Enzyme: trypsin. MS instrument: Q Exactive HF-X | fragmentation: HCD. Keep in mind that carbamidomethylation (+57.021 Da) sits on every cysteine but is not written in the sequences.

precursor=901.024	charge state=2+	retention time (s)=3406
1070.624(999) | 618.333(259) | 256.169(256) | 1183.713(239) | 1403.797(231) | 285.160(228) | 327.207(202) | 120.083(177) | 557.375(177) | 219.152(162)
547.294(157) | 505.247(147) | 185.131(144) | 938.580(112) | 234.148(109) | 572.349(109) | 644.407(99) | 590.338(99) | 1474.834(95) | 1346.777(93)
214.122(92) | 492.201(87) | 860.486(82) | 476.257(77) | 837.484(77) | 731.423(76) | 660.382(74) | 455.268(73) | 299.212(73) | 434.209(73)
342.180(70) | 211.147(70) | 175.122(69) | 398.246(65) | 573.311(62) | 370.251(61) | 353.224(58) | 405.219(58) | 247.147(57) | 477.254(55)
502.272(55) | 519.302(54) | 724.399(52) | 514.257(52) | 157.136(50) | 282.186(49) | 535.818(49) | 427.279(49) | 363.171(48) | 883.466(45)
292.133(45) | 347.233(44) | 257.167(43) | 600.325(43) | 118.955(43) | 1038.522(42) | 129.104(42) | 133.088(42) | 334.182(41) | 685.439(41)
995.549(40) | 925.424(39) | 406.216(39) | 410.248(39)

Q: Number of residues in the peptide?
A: The peptide is 18 residues long.

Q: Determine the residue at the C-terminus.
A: K = lysine.

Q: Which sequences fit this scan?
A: IAAAAGYLPLSESPLISK
Confidence in the match: 99%
Could also be: none in contention

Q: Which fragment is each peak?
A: y1-H2O 129.10 | a2 157.14 | b2 185.13 | int. LP 211.15 | int. AAA 214.12 | y2 234.15 | b3 256.17 | int. AAAA 285.16 | int. AGY 292.13 | a4 299.21 | b4 327.21 | int. GYL 334.18 | y3 347.23 | int. AAGY 363.17 | a5 370.25 | b5 398.25 | int. AGYL 405.22 | b6 455.27 | int. PLSES 514.26 | y10++ 535.82 | y5 557.38 | a7 590.34 | b7-H2O 600.33 | b7 618.33 | y6 644.41 | b8 731.42 | y8 860.49 | y10 1070.62 | y11 1183.71 | y12 1346.78 | y13 1403.80 | y14 1474.83

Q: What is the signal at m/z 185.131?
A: It is b2 at m/z 185.131: the first 2 residues (IA), charge 1+.

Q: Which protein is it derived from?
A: Diadenylate cyclase (cdaA, A0A2X0R0G6, Brochothrix thermosphacta), residues 178 to 195 (not unique: other genes encoding it, 1).

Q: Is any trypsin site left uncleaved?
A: No site was missed.